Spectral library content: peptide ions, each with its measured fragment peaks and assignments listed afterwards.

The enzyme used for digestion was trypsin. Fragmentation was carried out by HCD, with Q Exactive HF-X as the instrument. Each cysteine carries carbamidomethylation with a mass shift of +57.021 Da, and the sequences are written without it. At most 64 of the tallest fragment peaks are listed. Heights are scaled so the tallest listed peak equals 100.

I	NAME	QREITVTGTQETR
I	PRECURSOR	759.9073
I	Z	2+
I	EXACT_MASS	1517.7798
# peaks
751.401 [100] "parent-NH3^2"
750.902 [73] "parent-H2O^2"
276.171 [24] "y2"
585.832 [12]
737.898 [10]
585.333 [10]
742.396 [9]
175.121 [9] "y1"
1243.638 [8] "b11"
742.886 [6]
285.170 [6] "b2"
303.181 [5]
1108.559 [5]
1234.634 [5] "y11"
268.144 [5] "b2-NH3"
1107.555 [4]
992.512 [4] "y9"
300.946 [4]
457.292 [4]
446.268 [3]
792.399 [3] "y7"
576.310 [3]
779.340 [3]
485.287 [3]
729.390 [3]
217.489 [3]
372.200 [3]
691.343 [3] "y6"
371.196 [3]
1105.611 [3] "y10"
868.481 [3]
419.115 [3]
729.881 [2]
456.287 [2]
277.168 [2]
527.299 [2] "b4"
728.892 [2]
380.164 [2]
226.075 [2]
741.895 [2]
259.145 [2] "y2-NH3"
867.479 [2] "b8-H2O"
414.216 [2] "b3"
484.282 [2]
614.332 [2]
1226.612 [2] "b11-NH3"
1344.682 [2] "b12"
751.626 [2]
510.268 [1] "b4-NH3"
370.178 [1]
725.771 [1]
251.119 [1]
775.371 [1] "y7-NH3"
300.905 [1]
189.970 [1]
397.188 [1] "b3-NH3"
727.416 [1] "b6"
267.159 [1] "b2-H2O"
158.095 [1] "y1-NH3"
101.073 [1] "a1"
405.214 [1] "y3"
986.526 [1] "b9"
734.769 [1]
891.465 [1] "y8"
$$$$
Match confidence: very high